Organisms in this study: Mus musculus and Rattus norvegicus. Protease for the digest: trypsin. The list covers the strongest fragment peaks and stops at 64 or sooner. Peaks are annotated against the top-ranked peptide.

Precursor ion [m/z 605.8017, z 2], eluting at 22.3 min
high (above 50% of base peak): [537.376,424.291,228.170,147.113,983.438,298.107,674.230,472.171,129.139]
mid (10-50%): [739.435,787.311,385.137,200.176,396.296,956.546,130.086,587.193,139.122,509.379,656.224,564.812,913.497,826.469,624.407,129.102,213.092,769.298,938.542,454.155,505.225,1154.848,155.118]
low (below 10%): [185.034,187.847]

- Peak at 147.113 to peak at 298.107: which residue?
  The spacing of 150.994 matches cysteine (C) with trioxidation, whose residue mass is 150.994.

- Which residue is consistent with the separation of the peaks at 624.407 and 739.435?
  A residue mass of 115.027, that of aspartate (D), matches the observed gap of 115.028.

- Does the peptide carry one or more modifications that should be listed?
  Yes, it has trioxidation on C10.

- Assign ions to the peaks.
  147.113 -> y1 +K; 298.107 -> y2 +C[Trioxidation]; 385.137 -> y3 +S; 472.171 -> y4 +S; 587.193 -> y5 +D; 624.407 -> b6; 739.435 -> b7 +D; 826.469 -> b8 +S; 913.497 -> b9 +S; 129.102 -> y1-H2O; 130.086 -> y1-NH3; 454.155 -> y4-H2O

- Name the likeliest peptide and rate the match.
  SKVPLVDSSC[Trioxidation]K
Confidence in the match: good

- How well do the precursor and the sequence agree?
  The theoretical m/z is 605.8028, which gives an error of -1.9 ppm.